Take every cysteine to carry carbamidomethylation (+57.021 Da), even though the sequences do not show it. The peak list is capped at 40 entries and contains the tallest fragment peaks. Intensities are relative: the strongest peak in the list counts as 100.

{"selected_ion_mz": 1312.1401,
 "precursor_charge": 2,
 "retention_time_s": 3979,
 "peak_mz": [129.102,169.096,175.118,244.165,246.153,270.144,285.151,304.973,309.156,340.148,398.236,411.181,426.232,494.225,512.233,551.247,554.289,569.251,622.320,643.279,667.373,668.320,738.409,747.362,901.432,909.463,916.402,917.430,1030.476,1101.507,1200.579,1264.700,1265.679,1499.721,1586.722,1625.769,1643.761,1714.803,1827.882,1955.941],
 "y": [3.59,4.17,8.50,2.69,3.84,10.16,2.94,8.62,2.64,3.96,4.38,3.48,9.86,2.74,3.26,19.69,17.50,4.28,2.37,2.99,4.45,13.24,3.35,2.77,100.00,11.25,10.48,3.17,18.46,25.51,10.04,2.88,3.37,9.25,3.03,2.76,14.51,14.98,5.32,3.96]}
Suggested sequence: (+42.01)-AEPATGVQLAGSGELVAEPGPSSTEAR (prob. 99%)
Mods: acetylation on the N-terminus
Chemical formula: C110H179N31O43
Calculated monoisotopic mass: 2622.2773 Da
Mass error: -4.4 ppm
Intensity explained: 87%
Cleavages seen: 17 of 26
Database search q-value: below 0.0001
Source protein: Scm polycomb group protein like 2 (Scml2, B1AVB1)
Location: 2-28
Taxon: Mus musculus
Residues the ladder does not order: A1-P3, G13-L15, P19-G20, P21-E25
Annotated peaks:
y1: 175.118
y2: 246.153
y7: 747.362
y9: 901.432
y10: 1030.476
y11: 1101.507
y12: 1200.579
y15: 1499.721
y16: 1586.722
y17: 1643.761
y18: 1714.803
y19: 1827.882
y20: 1955.941
b3: 340.148
b4: 411.181
b5: 512.233
b6: 569.251
b7: 668.320
b9: 909.463
y17-H2O: 1625.769
b5-H2O: 494.225
b6-H2O: 551.247
PA internal: 169.096
PAT internal: 270.144
GVQ internal: 285.151
GVQL internal: 398.236
PATGV internal: 426.232
PATGVQ internal: 554.289

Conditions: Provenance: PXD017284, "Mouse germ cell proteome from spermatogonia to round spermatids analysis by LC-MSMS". Source species: Mus musculus. Sample conditions: material: male germ cells; fraction: fraction 1. Digest: trypsin. The fragmentation method was HCD, and the measurements were made on Q Exactive HF.